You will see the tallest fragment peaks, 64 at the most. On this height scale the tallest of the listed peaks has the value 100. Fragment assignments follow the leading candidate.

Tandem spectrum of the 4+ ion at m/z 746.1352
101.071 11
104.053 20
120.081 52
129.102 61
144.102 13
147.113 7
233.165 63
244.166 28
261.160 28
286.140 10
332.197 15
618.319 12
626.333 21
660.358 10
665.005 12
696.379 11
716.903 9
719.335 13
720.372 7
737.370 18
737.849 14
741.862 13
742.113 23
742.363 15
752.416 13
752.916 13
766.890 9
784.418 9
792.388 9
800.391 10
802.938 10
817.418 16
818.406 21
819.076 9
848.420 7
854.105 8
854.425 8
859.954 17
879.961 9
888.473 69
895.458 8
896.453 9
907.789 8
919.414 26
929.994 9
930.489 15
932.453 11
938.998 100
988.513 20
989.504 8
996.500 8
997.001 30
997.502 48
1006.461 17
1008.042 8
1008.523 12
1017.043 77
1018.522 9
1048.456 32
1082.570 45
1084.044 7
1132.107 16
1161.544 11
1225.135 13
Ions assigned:
147.11: y1 +K
244.17: y2 +P
784.42: y7
660.36: y11^2
716.90: y12^2 +I
752.42: y13^2 +A
802.94: y14^2 +T
859.95: y15^2 +N
888.47: y16^2 +G
939.00: y17^2 +T
626.33: y17^3
1017.04: y19^2 +GV
1082.57: y20^2 +M
1132.11: y21^2 +V
1225.14: y23^2 +GE
907.79: y26^3 +GSQ
261.16: b2 +FL
719.34: b7
818.41: b8 +V
1006.46: b10 +MG
129.10: y1-H2O
895.46: y8-H2O
879.96: y16-NH3^2
929.99: y17-H2O^2
930.49: y17-NH3^2
1008.04: y19-H2O^2
1008.52: y19-NH3^2
800.39: b8-H2O
233.17: a2
286.14: GEV internal
101.07: imm Q
104.05: imm M
120.08: imm F
752.92: y13^2 13C
Top hit: FLGSQGEVMGVTGNTAIHLREPGEKEPK, very strong, 99%
PTMs: none; Monoisotopic mass: 2980.5077 Da; Intensity explained: 65%; Bonds covered: 16 of 27; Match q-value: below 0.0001; Protein: Peptidase M42 family protein (Amuc_0537, B2UP05); Location: 106-133; Measured neutral mass: 2980.512 Da; Order not shown by the fragments: F1-L2, G3-Q5, G6-E7, H18-E21, P22-E26

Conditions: This one is from Akkermansia muciniphila ATCC BAA-835. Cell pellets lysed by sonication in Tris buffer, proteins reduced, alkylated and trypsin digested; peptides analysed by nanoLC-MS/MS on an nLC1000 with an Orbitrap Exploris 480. Recorded for this sample: strain: MucT (ATCC BAA-835); material: cells; medium: basal medium; treatment: vehicle control; time: 12 h. The peptides result from digestion with trypsin. How were the spectra acquired? On Orbitrap Exploris 480, using HCD.